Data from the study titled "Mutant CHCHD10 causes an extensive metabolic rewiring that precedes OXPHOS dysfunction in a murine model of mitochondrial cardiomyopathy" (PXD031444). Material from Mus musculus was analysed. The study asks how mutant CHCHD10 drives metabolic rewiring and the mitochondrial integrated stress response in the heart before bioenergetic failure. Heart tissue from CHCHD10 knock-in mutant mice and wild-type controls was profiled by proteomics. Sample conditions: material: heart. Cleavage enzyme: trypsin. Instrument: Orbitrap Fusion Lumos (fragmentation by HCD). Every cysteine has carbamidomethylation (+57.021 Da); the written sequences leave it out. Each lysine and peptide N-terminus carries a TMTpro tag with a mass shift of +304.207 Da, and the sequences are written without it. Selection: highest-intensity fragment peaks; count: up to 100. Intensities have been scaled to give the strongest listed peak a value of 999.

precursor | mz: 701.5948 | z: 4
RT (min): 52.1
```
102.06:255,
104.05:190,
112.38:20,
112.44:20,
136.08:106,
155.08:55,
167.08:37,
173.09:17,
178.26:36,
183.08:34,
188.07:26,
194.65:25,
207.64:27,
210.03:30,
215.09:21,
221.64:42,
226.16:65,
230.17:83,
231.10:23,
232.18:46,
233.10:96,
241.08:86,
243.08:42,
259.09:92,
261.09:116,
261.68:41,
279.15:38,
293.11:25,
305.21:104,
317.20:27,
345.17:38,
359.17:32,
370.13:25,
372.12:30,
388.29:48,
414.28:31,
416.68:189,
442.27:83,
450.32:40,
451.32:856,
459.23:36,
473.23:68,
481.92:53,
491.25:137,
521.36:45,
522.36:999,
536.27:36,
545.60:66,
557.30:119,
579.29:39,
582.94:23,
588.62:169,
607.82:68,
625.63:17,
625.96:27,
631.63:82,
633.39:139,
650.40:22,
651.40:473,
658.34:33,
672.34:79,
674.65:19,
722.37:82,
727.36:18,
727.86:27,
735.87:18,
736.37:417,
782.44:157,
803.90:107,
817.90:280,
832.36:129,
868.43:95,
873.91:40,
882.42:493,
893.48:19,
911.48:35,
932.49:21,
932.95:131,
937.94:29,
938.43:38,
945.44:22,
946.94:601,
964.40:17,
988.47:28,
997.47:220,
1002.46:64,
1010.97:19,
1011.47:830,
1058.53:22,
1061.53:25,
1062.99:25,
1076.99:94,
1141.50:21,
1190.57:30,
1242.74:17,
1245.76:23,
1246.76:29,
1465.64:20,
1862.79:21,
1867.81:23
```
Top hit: HDCDLLREQYEEEMEAK
Reliability: 99%
PTMs: only the fixed ones
Monoisotopic mass: 2802.3450 Da
Mass error: +1.8 ppm
Matched intensity: 81%
Bond coverage: 16 of 16
From protein: Myosin-6 (Myh6, Q02566)
Protein's organism: Mus musculus
Precursor neutral mass: 2802.350 Da
Order not fixed by the main ion series: none
Ions assigned: 451.32 -> y1, 226.16 -> y1^2, 522.36 -> y2, 261.68 -> y2^2, 651.40 -> y3, 782.44 -> y4, 911.48 -> y5, 442.27 -> b1, 221.64 -> b1^2, 557.30 -> b2, 279.15 -> b2^2, 359.17 -> b3^2, 832.36 -> b4, 416.68 -> b4^2, 945.44 -> b5, 473.23 -> b5^2, 1058.53 -> b6, 607.82 -> b7^2, 672.34 -> b8^2, 736.37 -> b9^2, 491.25 -> b9^3, 817.90 -> b10^2, 545.60 -> b10^3, 882.42 -> b11^2, 588.62 -> b11^3, 946.94 -> b12^2, 631.63 -> b12^3, 1011.47 -> b13^2, 674.65 -> b13^3, 1076.99 -> b14^2, 1141.50 -> b15^2, 633.39 -> y3-18, 317.20 -> y3-18^2, 893.48 -> y5-18, 727.36 -> b9-18^2, 727.86 -> b9-17^2, 873.91 -> b11-17^2, 937.94 -> b12-18^2, 938.43 -> b12-17^2, 1002.46 -> b13-18^2, 414.28 -> a1, 231.10 -> internal EE-28, 233.10 -> internal EM-28, 241.08 -> internal EE-18, 243.08 -> internal EM-18, 259.09 -> internal EE, 261.09 -> internal EM, 293.11 -> internal YE, 102.06 -> imm. E, 104.05 -> imm. M, 136.08 -> imm. Y, 305.21 -> whole tag